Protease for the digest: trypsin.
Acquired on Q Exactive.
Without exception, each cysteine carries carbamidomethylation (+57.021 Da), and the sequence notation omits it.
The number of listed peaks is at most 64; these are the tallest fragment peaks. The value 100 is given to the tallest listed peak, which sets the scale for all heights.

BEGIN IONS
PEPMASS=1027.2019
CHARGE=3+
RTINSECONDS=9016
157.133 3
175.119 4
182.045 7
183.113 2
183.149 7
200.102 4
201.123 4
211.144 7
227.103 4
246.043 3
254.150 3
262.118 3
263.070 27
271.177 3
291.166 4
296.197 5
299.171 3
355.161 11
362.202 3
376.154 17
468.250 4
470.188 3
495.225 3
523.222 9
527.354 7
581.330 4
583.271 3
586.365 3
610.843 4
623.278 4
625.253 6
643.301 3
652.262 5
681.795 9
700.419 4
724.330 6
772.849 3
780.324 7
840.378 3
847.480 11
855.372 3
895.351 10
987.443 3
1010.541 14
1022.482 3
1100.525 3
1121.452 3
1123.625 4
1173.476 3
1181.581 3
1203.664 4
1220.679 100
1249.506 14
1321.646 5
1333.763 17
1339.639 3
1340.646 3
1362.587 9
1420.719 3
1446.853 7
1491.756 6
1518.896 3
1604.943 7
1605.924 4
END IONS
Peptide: DM(ox)IFEQDPEQILSAILPLYFNGQILR
Confidence: very strong, 99%
Other contenders: none
Modified residues: oxidation on M2
Theoretical neutral mass: 3078.5736 Da
Precursor error: +3.3 ppm
Share of listed intensity explained: 70%
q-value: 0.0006
Neutral mass: 3078.584 Da
Peak identities: y1 175.119, internal-LS-H2O 183.113, internal-LP-CO 183.149, internal-LS 201.123, internal-LP 211.144, internal-PE 227.103, internal-FN 262.118, b2 263.070, y2-NH3 271.177, internal-GQI 299.171, internal-PEQ 355.161, b3 376.154, internal-EQDP 470.188, a4 495.225, b4 523.222, internal-PEQIL 581.330, y5 586.365, y10 2+ 610.843, b5 652.262, b6 780.324, y7 847.480, b7 895.351, y8 1010.541, b9 1121.452, y9 1123.625, y10 1220.679, b10 1249.506, y11 1333.763, b11 1362.587, y12 1446.853